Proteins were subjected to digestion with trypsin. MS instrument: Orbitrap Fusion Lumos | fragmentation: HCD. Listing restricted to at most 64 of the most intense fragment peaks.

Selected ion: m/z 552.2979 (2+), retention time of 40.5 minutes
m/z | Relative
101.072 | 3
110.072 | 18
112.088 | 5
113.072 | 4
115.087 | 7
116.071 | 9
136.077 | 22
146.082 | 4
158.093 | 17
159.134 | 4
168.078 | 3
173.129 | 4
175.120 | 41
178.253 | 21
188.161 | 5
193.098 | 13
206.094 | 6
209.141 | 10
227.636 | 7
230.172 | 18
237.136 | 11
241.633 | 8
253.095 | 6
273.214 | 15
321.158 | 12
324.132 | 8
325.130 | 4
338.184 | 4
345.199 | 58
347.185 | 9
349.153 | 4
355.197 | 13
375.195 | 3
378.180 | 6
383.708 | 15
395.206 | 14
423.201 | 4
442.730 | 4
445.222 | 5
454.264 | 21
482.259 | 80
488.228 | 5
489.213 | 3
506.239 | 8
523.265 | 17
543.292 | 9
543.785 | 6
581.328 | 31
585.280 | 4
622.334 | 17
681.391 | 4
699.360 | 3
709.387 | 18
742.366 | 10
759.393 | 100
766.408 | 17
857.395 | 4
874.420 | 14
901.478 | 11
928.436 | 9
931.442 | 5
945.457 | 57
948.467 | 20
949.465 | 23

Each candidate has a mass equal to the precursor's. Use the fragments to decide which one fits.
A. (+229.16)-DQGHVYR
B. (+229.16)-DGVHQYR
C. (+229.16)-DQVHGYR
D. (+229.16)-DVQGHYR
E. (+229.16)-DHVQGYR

E = (+229.16)-DHVQGYR. Ion matches (b and y): 6 for A, 6 for B, 9 for C, 6 for D and 13 for E.

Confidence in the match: 99%
Ions assigned: 101.072: immonium Q; 110.072: immonium H; 112.088: immonium R-NH3; 136.077: immonium Y; 158.093: y1-NH3+; 175.120: y1+; 209.141: int HV-CO; 230.172: whole tag; 237.136: int HV; 321.158: y2-NH3+; 338.184: y2+; 345.199: b1+; 349.153: int QGY; 355.197: b4++; 375.195: b5-NH3++; 378.180: y3-NH3+; 383.708: b5++; 395.206: y3+; 454.264: a2+; 482.259: b2+; 506.239: y4-NH3+; 523.265: y4+; 543.292: precursor-H2O++; 543.785: precursor-NH3++; 581.328: b3+; 622.334: y5+; 681.391: a4+; 709.387: b4+; 742.366: y6-NH3+; 759.393: y6+; 766.408: b5+